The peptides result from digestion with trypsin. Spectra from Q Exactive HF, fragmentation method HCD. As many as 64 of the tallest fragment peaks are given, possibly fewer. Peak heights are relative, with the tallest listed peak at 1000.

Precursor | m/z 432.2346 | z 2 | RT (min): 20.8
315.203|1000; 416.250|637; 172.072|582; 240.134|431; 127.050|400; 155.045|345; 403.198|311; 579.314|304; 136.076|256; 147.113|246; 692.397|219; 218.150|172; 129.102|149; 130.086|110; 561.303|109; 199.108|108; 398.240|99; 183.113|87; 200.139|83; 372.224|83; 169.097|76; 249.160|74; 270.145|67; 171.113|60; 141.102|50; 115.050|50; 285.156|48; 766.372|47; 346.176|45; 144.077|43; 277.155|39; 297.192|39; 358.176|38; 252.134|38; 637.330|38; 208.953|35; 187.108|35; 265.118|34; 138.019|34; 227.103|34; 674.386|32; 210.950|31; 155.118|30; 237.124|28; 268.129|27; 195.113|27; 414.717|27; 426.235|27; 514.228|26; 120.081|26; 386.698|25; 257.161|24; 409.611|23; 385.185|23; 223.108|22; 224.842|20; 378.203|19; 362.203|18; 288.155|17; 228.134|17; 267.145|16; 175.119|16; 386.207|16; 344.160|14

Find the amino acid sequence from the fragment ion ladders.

The precursor at m/z 432.2346 with charge 2+ has a neutral mass of 862.455 Da.

We read the y series from the C-terminus, starting from water plus a proton (19.018):
y1 147.113: +128.095 = K
y2 218.150: +71.037 = A
y3 315.203: +97.053 = P
y4 416.250: +101.047 = T
y5 579.314: +163.064 = Y
y6 692.397: +113.083 = L/I
Final y -> MH+: 171.06 = a gap that could be G + N

The b series is read from the N-terminus and starts from a proton (1.007):
b2 172.072: +171.065 = a gap that could be G + N
b3 285.156: +113.084 = L/I

Sequence with mass gaps: [gap 171.065]LYTPAK. L is written for L/I.

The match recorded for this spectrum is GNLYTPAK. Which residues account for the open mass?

171.065 = GN (calculated 171.064)
Peptide mass: 862.455 Da (calculated).

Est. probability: 0.99
Labelled peaks: y1 (147.113) | y2 (218.150) | y3 (315.203) | y4 (416.250) | y5 (579.314) | y6 (692.397) | b2 (172.072) | b3 (285.156) | y1-18 (129.102) | y1-17 (130.086) | y2-18 (200.139) | y3-18 (297.192) | y4-18 (398.240) | y5-18 (561.303) | y6-18 (674.386) | b2-17 (155.045) | b3-18 (267.145) | b3-17 (268.129) | a2 (144.077) | a3 (257.161) | int. PA-28 (141.102) | int. PA (169.097) | int. TP-28 (171.113) | int. TP (199.108) | int. NL (228.134) | int. YT-28 (237.124) | int. LY-28 (249.160) | int. TPA-18 (252.134) | int. YT (265.118) | int. TPA (270.145) | int. LY (277.155) | int. LYT (378.203) | imm(Y) (136.076)